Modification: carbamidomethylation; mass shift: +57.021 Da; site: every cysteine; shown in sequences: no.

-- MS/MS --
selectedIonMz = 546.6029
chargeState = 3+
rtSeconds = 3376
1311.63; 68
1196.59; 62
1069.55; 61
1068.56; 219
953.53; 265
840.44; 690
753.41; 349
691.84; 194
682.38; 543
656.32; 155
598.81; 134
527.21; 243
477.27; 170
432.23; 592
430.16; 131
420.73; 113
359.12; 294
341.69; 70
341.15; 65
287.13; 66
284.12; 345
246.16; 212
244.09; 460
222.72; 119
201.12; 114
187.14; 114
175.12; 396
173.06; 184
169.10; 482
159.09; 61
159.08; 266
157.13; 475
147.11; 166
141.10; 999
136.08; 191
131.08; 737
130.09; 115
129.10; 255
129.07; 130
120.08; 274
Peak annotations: 175.12: y1 | 246.16: y2 | 432.23: y3 | 682.38: y5 | 341.69: y5++ | 753.41: y6 | 840.44: y7 | 420.73: y7++ | 953.53: y8 | 477.27: y8++ | 1068.56: y9 | 598.81: y11++ | 1311.63: y12 | 656.32: y12++ | 691.84: y13++ | 159.08: b2 | 131.08: a2 | 129.07: int. GA | 141.10: int. AP-CO | 169.10: int. AP | 173.06: int. DG | 201.12: int. LS | 244.09: int. ADG | 284.12: int. PAD | 341.15: int. PADG | 359.12: int. DGAD | 159.09: immonium W
Proposed peptides:
1) SAPADGADLSAHLWAR, 99%
Calculated monoisotopic mass: 1636.7958 Da; Share of listed intensity explained: 79%; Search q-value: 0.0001; Protein's organism: Mus musculus; Observed mass: 1636.787 Da

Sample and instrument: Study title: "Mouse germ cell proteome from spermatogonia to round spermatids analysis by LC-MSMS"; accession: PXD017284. Origin (species): Mus musculus. Experimental condition: material: male germ cells; fraction: fraction 2. Protease for the digest: trypsin. Mass spectrometer Q Exactive HF, fragmentation HCD.